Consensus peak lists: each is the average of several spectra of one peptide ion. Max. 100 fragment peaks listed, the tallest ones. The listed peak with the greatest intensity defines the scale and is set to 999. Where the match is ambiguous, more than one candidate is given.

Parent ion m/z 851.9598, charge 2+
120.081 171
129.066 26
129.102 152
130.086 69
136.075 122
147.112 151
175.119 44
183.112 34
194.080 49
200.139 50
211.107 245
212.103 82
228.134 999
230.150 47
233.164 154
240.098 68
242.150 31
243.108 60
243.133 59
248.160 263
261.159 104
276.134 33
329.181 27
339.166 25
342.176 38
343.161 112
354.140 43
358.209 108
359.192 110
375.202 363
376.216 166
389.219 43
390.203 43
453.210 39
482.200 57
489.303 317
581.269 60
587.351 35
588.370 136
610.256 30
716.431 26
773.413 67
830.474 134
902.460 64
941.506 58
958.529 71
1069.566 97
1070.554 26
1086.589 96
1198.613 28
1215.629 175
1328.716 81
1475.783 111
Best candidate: VQFLEQQNQVLQTK 99%
Modified residues: none
Molecular formula: C75H123N21O24
Intensity explained: 83%
Cleavages seen: 12 of 13
Fragment assignments: 120.08 immonium F | 129.10 y1-H2O | 130.09 y1-NH3 | 147.11 y1 | 200.14 a2 | 211.11 b2-NH3 | 228.13 b2 | 230.15 y2-H2O | 233.16 int FL-CO | 242.15 int LQ | 243.11 int QN | 243.13 int LE | 248.16 y2 | 261.16 int FL | 276.13 int QF | 342.18 int NQV | 358.21 y3-H2O | 359.19 y3-NH3 | 375.20 b3 | 376.22 y3 | 389.22 int QFL | 390.20 int FLE | 489.30 y4 | 588.37 y5 | 716.43 y6 | 830.47 y7 | 941.51 y8-NH3 | 958.53 y8 | 1069.57 y9-NH3 | 1070.55 y9-NH3 iso1 | 1086.59 y9 | 1198.61 y10-NH3 | 1215.63 y10 | 1328.72 y11 | 1475.78 y12

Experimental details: Taxonomy: Homo sapiens. Peptide fragmentation: HCD.